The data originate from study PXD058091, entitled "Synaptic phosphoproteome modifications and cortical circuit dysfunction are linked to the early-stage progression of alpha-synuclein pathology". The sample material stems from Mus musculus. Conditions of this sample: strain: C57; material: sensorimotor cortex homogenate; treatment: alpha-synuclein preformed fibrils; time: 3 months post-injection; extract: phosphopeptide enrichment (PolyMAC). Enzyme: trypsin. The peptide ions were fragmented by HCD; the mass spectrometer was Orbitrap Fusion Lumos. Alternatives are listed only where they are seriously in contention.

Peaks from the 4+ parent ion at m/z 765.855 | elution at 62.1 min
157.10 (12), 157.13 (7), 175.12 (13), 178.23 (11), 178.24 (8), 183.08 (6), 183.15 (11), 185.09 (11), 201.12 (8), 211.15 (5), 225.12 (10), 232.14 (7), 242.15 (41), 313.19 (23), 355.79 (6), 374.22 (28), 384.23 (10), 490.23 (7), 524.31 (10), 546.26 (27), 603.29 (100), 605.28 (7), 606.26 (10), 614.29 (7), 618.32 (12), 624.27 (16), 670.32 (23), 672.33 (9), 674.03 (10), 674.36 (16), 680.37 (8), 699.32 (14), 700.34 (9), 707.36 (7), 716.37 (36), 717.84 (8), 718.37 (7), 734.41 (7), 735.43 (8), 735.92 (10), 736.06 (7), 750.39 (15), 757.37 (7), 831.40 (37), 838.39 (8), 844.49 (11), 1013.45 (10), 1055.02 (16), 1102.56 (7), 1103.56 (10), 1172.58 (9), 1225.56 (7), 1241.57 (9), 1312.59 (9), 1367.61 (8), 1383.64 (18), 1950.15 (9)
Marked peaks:
175.12 y1 +R
232.14 y2 +G
374.22 y4 +AA
546.26 y6 +GD
603.29 y7 +G
716.37 y8 +L
831.40 y9 +D
242.15 b2 +LQ
313.19 b3 +A
384.23 b4 +A
225.12 b2-NH3
838.39 b8-NH3
Interpretation: LQAALDNEAGGRPAMEPGNGS[+79.9663]LDLGGDAAGR (probable, 90%)
Modifications: phosphorylation on S21; Elemental formula: C121H199N40O49PS; Cleavages seen: 10 of 30; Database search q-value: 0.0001; Species: Mus musculus; Order taken from the database: L1-Q2, L5-L22, G26-D27